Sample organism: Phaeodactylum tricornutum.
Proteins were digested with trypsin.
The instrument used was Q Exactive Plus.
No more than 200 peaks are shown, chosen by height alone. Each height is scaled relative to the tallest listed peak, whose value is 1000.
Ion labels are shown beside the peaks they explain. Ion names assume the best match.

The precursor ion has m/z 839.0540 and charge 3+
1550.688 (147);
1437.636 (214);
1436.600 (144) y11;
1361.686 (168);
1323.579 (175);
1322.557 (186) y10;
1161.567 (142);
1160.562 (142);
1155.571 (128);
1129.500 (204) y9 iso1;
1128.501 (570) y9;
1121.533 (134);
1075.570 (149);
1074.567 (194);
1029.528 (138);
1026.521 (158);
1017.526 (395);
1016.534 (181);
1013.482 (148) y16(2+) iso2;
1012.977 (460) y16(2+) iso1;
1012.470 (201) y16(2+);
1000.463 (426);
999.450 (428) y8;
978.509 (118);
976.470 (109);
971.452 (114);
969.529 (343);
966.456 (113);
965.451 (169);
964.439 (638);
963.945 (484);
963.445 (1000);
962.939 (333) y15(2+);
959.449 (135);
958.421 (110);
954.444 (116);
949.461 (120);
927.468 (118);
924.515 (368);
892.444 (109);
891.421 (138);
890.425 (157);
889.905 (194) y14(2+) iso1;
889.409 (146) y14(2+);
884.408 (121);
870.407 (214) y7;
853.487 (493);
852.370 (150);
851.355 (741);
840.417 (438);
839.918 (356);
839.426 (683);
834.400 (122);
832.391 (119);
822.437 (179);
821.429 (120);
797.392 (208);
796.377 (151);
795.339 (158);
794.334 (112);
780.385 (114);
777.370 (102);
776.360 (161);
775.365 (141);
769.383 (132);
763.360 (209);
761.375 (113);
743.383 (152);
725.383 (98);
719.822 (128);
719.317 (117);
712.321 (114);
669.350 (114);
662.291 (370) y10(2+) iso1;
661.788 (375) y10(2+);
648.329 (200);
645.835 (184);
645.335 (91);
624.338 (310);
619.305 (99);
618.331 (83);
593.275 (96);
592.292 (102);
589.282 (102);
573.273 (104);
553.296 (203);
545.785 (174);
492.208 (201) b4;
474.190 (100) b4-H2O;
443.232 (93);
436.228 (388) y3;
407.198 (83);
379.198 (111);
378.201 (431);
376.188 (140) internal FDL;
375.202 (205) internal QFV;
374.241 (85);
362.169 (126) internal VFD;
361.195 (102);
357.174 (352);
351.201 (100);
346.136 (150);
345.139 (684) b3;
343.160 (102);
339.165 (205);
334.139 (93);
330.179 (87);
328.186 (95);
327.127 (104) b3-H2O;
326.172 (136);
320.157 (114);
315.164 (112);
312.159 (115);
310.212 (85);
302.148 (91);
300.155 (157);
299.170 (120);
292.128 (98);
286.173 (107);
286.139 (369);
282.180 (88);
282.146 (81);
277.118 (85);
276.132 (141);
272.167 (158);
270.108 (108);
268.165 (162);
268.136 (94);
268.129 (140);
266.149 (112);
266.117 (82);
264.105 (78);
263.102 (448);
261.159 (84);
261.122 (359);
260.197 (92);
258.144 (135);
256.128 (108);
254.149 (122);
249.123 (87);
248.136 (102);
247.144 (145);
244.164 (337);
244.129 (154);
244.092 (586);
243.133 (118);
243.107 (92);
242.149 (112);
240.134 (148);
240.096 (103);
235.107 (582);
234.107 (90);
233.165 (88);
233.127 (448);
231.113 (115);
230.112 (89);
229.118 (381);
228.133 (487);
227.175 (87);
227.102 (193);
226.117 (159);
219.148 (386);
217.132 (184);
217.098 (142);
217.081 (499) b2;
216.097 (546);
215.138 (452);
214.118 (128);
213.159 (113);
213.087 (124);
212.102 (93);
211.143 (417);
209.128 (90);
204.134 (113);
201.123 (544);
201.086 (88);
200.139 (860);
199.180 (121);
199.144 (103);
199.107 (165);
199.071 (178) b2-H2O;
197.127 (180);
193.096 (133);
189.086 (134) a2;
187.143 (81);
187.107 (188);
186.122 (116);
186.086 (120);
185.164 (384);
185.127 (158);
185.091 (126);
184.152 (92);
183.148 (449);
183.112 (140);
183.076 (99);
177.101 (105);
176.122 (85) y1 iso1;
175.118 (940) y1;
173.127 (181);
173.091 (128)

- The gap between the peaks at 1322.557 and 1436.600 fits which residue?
  The two peaks differ by 114.043; this matches asparagine (N), residue mass 114.043.

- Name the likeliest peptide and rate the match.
  - TDQFVFDLLNH[+57.0215]EESAFEFNR: 85%

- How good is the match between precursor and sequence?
  A theoretical m/z of 839.0557 puts the error at -2.0 ppm.

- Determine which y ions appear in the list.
  y1, y3, y7, y8, y9, y10, y11, y14, y15 and y16.

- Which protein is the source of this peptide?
  Uncharacterized protein (PTTT1_LOCUS22169, A0A8J9X2B5), residues 93 to 112.